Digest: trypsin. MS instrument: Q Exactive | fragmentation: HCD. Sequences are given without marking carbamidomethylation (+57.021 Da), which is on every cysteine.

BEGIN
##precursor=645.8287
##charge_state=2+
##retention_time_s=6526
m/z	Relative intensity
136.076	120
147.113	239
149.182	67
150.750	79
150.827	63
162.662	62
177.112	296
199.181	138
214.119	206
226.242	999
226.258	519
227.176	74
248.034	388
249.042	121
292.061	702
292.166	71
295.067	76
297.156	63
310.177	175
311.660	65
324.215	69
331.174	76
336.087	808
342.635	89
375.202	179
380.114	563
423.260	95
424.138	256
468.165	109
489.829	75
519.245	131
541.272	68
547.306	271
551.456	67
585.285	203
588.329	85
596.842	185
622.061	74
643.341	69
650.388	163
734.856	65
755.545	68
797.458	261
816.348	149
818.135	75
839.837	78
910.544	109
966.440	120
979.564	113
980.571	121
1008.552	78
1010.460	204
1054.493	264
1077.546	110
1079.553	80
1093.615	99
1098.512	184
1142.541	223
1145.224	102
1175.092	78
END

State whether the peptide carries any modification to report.
Affirmative: phosphorylation on S3.

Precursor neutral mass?
1289.643 Da = 2 × (m/z − 1.00728).

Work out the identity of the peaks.
m/z 147.113: y1
m/z 310.177: y2
m/z 423.260: y3
m/z 650.388: y5
m/z 797.458: y6
m/z 910.544: y7
m/z 1077.546: y8
m/z 214.119: b2
m/z 292.166: y2-H2O
m/z 979.564: y8-H3PO4
m/z 1093.615: y9-H3PO4
m/z 547.306: y9-H3PO4^2
m/z 596.842: p-H3PO4^2
m/z 136.076: imm(Y)
m/z 980.571: y8-H3PO4 M+1

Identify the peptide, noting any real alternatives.
VNS(ph)LFNLLYK
Probability correct: 99%

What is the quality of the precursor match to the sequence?
theoretical_mz=645.8283; error=+0.6 ppm.

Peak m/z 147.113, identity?
Peak m/z 147.113 -> y1: the last residue (K), charge 1+.